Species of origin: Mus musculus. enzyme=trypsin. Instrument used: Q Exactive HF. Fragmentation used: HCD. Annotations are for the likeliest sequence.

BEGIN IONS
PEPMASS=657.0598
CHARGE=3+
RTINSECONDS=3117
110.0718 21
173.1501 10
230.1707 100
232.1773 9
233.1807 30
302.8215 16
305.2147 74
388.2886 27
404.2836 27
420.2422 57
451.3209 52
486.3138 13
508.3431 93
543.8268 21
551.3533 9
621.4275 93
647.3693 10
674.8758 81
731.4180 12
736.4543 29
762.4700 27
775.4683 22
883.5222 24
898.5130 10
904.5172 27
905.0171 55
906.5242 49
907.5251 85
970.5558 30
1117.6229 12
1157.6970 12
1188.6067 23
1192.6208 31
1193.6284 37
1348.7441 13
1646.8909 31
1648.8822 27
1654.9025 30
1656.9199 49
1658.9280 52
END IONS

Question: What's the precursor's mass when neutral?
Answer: 1968.158 Da [(m/z − 1.00728) × 3].

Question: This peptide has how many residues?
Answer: The peptide has 9 residues.

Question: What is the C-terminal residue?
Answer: Lysine, written K.

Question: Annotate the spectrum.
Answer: 305.2147 = intact tag | 420.2422 = b1 | 451.3209 = y1 | 508.3431 = y2 | 543.8268 = b4^2+ | 621.4275 = y3 | 674.8758 = b6^2+ | 731.4180 = b7^2+ | 736.4543 = y4 | 775.4683 = y8^2+ | 883.5222 = y5 | 970.5558 = y6 | 1117.6229 = y7 | 1348.7441 = b6

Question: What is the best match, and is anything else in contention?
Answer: (+304.21)-DK(+304.21)FSFDLGK(+304.21), very high

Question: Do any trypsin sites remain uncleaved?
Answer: 1; cleavage was missed after K2.

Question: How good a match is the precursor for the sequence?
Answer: Against the calculated m/z of 657.0573, the error is +3.7 ppm.